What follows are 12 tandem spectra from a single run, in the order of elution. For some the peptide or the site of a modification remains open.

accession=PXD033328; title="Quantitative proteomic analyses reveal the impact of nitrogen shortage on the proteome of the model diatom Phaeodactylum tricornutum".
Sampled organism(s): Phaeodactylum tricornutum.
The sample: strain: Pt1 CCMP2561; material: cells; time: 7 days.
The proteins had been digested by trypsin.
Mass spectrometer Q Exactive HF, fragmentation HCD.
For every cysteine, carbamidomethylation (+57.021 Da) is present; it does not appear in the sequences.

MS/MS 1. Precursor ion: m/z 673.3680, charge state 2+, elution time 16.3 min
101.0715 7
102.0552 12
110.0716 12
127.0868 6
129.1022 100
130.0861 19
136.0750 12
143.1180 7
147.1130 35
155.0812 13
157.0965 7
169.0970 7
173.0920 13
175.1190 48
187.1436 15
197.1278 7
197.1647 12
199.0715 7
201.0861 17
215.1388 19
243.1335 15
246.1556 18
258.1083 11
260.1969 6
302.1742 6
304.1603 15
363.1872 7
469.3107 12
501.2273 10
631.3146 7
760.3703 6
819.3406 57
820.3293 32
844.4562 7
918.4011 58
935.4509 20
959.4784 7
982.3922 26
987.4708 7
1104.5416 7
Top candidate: KIEEATSNNVLK
Confidence: 90%
What each peak is: 102.0552 -> immonium E | 129.1022 -> y1-H2O | 130.0861 -> y1-NH3 | 147.1130 -> y1 | 260.1969 -> y2 | 959.4784 -> a9 | 987.4708 -> b9 | 1104.5416 -> y10

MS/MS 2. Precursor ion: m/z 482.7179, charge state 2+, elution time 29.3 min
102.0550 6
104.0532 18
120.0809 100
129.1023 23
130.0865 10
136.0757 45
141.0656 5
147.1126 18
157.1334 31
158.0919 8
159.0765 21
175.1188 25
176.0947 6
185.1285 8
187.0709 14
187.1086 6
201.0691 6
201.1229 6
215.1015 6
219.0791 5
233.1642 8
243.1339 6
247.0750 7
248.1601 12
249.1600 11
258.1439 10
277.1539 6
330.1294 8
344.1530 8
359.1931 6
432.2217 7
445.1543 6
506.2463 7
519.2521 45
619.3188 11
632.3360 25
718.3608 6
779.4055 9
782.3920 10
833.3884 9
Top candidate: MDVDDLEK
Confidence: 90%
What each peak is: 102.0550 -> immonium E | 104.0532 -> immonium M | 129.1023 -> y1-H2O | 130.0865 -> y1-NH3 | 147.1126 -> y1 | 219.0791 -> a2 | 247.0750 -> b2 | 258.1439 -> y2-H2O | 718.3608 -> y6 | 833.3884 -> y7

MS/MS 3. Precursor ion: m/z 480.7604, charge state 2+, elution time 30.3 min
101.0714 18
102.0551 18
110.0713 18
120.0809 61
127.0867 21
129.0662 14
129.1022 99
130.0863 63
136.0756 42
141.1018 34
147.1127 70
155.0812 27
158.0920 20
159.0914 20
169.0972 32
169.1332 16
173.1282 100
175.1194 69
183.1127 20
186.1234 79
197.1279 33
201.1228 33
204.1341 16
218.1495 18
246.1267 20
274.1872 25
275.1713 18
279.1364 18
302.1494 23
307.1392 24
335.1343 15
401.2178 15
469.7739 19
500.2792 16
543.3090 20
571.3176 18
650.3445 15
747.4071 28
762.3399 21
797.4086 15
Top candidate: NVPGFVEAK
Confidence: 80%
Competing matches: something else [20%]
What each peak is: 102.0551 -> immonium E | 120.0809 -> immonium F | 129.1022 -> y1-H2O | 130.0863 -> y1-NH3 | 147.1127 -> y1 | 186.1234 -> a2 | 201.1228 -> y2-NH3 | 218.1495 -> y2 | 302.1494 -> internal PGF | 401.2178 -> internal VPGF | 650.3445 -> y6 | 747.4071 -> y7

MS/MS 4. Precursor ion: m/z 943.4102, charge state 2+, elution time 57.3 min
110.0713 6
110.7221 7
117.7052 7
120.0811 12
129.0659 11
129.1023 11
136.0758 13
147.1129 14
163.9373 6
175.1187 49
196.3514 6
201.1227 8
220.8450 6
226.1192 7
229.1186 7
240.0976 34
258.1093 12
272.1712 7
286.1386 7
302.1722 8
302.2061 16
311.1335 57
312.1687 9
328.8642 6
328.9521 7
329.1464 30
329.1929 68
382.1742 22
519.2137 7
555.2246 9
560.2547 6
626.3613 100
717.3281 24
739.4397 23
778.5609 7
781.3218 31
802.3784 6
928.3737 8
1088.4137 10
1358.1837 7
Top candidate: EQAAVDAICFPETM[Oxidation]CK
Confidence: 90%
What each peak is: 120.0811 -> immonium F | 129.1023 -> y1-H2O | 147.1129 -> y1 | 240.0976 -> b2-H2O | 258.1093 -> b2 | 286.1386 -> internal AVD | 311.1335 -> b3-H2O | 329.1464 -> b3 | 382.1742 -> b4-H2O | 555.2246 -> y4 | 717.3281 -> y6-CH4SO | 781.3218 -> y6 | 928.3737 -> y7 | 1088.4137 -> y8

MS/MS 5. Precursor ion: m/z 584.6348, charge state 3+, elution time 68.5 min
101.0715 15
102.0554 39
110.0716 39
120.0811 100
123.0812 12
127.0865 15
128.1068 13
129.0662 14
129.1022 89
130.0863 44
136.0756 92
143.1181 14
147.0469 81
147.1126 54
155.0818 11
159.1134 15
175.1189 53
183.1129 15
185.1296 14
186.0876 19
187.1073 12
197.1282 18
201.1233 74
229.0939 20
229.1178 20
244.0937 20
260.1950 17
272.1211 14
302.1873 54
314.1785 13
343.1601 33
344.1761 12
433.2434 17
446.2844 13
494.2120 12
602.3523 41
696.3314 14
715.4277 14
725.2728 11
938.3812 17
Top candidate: DLEDHDVNVIVGDAIK
Confidence: 90%
What each peak is: 102.0554 -> immonium E | 110.0716 -> immonium H | 129.1022 -> y1-H2O | 130.0863 -> y1-NH3 | 147.1126 -> y1 | 201.1233 -> a2 | 229.1178 -> b2 | 244.0937 -> internal GDA | 260.1950 -> y2 | 272.1211 -> internal VGD | 343.1601 -> internal VGDA | 602.3523 -> y6 | 715.4277 -> y7 | 725.2728 -> b6 | 938.3812 -> b8

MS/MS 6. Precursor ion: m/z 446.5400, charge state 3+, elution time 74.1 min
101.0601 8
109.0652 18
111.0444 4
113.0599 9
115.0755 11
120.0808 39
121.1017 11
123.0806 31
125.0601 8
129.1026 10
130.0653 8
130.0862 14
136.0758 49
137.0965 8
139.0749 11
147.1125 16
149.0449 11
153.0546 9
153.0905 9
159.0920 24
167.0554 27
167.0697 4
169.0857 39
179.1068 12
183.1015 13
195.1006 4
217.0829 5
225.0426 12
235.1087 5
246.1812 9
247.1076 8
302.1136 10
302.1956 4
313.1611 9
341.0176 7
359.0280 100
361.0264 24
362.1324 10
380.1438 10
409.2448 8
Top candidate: YTDFTDWYVK
Confidence: 90%
What each peak is: 120.0808 -> immonium F | 129.1026 -> y1-H2O | 130.0862 -> y1-NH3 | 136.0758 -> immonium Y | 147.1125 -> y1 | 159.0920 -> immonium W | 246.1812 -> y2 | 247.1076 -> b2-H2O | 362.1324 -> b3-H2O | 380.1438 -> b3 | 409.2448 -> y3

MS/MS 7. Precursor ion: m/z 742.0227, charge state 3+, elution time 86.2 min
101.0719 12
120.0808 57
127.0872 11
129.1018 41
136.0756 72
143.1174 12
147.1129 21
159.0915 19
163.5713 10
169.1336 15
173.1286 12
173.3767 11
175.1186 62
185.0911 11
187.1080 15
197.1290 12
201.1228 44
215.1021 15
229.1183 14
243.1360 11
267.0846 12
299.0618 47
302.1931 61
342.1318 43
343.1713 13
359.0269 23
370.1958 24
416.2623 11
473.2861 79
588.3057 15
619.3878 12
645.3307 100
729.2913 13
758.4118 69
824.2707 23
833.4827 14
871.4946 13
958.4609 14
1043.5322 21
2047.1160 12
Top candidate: VDITTPEDYM[Oxidation]GDILGDINAR
Confidence: 90%
What each peak is: 136.0756 -> immonium Y | 175.1186 -> y1 | 187.1080 -> a2 | 201.1228 -> internal DI-CO | 215.1021 -> b2 | 229.1183 -> internal DI | 343.1713 -> y3-NH3 | 473.2861 -> y4 | 588.3057 -> y5 | 645.3307 -> y6 | 758.4118 -> y7 | 871.4946 -> y8 | 1043.5322 -> y10

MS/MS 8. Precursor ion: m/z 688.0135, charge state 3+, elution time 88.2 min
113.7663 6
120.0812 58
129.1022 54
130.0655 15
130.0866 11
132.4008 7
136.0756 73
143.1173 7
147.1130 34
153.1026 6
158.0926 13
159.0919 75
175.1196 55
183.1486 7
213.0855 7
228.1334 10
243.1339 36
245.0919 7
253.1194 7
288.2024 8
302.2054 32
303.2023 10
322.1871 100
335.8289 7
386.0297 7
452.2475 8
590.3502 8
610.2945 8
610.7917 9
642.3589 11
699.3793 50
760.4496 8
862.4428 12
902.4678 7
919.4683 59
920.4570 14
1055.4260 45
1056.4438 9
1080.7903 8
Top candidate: VQGSIEETWLGYGPEQLR
Confidence: 90%
What each peak is: 136.0756 -> immonium Y | 158.0926 -> y1-NH3 | 159.0919 -> immonium W | 175.1196 -> y1 | 228.1334 -> b2 | 243.1339 -> internal IE | 288.2024 -> y2 | 642.3589 -> y5 | 699.3793 -> y6 | 862.4428 -> y7 | 919.4683 -> y8

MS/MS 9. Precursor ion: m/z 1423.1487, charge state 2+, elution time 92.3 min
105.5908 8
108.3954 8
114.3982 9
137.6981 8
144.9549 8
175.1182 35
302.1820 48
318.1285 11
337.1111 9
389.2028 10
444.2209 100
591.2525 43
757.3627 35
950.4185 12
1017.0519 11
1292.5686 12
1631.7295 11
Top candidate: TTDVTGSITQFTADDGSVVEMVM[Oxidation]PGDR
Confidence: 55%
Competing matches: something else [45%]
What each peak is: 175.1182 -> y1 | 318.1285 -> b3 | 444.2209 -> y4 | 591.2525 -> y5 | 757.3627 -> b8-H2O

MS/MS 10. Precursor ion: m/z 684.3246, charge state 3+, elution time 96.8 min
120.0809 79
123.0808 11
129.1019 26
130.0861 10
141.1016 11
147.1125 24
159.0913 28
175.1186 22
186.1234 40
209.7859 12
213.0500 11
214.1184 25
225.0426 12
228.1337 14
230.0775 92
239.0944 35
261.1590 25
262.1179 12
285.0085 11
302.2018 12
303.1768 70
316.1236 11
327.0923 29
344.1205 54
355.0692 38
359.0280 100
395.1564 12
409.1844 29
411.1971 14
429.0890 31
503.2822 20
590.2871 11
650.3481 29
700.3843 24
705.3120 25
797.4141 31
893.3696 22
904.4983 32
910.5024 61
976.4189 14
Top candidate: NVNTILADAVM[Oxidation]GMDTADQR
Confidence: 85%
Competing matches: something else [15%]
What each peak is: 175.1186 -> y1 | 186.1234 -> a2 | 214.1184 -> b2 | 303.1768 -> y2 | 411.1971 -> b4-H2O | 590.2871 -> y5 | 705.3120 -> y6 | 893.3696 -> y8 | 976.4189 -> y9-CH4SO
Further peaks fit a co-eluting peptide: DNNILFFNLEK, 2+, precursor 683.86. Ions: 147.1125 -> y1 | 230.0775 -> b2 | 344.1205 -> b3 | 503.2822 -> y4 | 650.3481 -> y5 | 797.4141 -> y6 | 910.5024 -> y7

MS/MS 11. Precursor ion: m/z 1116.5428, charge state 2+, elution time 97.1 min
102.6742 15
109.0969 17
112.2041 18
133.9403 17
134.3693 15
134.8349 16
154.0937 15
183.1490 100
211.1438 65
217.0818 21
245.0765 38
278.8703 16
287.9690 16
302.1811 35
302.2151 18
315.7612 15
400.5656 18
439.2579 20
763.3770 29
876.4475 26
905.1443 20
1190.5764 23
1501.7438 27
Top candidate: DEVPILDLM[Oxidation]ENAIEAGPAYR
Confidence: 60%
Competing matches: something else [40%]
What each peak is: 217.0818 -> a2 | 245.0765 -> b2 | 439.2579 -> internal EVPI | 763.3770 -> y7 | 876.4475 -> y8 | 1190.5764 -> y11

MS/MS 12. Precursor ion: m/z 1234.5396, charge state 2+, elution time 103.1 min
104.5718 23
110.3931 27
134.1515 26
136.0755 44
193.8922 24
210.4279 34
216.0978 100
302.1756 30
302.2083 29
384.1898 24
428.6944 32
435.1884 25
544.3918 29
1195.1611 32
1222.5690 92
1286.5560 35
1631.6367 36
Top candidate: NTGGYVGDVGFDPLGFSDNFDM[Oxidation]K
Confidence: 60%
Competing matches: something else [40%]
What each peak is: 136.0755 -> immonium Y | 216.0978 -> b2 | 435.1884 -> internal YVGD | 1222.5690 -> y11-CH4SO | 1286.5560 -> y11